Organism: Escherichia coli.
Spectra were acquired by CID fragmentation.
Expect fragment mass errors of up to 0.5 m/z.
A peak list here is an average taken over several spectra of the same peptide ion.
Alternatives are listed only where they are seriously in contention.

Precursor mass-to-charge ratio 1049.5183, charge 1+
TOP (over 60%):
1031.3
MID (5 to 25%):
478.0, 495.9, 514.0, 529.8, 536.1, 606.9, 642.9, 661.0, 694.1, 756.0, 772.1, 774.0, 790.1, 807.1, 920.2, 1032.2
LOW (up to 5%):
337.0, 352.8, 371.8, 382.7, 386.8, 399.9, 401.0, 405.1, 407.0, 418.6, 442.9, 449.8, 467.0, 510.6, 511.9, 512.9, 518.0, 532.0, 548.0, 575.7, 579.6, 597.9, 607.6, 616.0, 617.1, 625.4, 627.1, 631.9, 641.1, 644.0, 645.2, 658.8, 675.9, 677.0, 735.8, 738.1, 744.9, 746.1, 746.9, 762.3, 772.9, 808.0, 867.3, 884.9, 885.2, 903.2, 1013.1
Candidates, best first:
#1 ELISAMEEK - 0.99
PTMs: none
Monoisotopic mass: 1048.5111 Da
Intensity explained: 42%
Protein match: Large ribosomal subunit protein bL12 (rplL, P0A7K2)
Protein positions: 22-30
Taxon: Escherichia coli
Order not fixed by the main ion series: E1-L2, S4-A5, M6-K9
Peak assignments: 536.1 y4, 627.1 b6-18, 694.1 y6, 807.1 y7, 808.0 y7 13C, 885.2 b8-18, 1031.3 precursor-18